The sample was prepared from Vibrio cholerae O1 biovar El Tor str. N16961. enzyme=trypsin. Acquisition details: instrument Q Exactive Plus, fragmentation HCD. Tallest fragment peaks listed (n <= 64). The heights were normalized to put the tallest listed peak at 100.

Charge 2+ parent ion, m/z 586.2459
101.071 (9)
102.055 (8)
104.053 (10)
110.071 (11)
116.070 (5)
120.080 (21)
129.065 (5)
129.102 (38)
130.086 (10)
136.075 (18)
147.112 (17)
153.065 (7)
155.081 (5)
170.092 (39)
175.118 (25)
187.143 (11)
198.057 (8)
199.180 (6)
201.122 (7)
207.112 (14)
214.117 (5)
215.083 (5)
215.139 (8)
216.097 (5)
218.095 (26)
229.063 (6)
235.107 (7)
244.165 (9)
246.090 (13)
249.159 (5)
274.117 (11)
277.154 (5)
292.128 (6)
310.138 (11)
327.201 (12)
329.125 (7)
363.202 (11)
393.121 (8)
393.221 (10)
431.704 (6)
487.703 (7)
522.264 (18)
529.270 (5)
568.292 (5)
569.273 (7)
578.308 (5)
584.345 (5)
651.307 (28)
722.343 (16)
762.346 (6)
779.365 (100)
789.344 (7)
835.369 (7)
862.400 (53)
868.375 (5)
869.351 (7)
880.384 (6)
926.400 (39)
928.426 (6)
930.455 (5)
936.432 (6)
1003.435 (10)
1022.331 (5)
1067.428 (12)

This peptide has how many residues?
10 amino acid residues.

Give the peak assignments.
102.055 immonium E, 104.053 immonium M, 120.080 immonium F, 175.118 y1, 218.095 a2, 229.063 b2-NH3, 246.090 b2, 329.125 b3-CH4SO, 393.121 b3, 393.221 y3, 522.264 y4, 651.307 y5, 722.343 y6, 779.365 y7, 862.400 y8-CH4SO, 926.400 y8

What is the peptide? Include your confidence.
NMM[+15.9949]GAEEFAR
How sure: high
Alternatives: -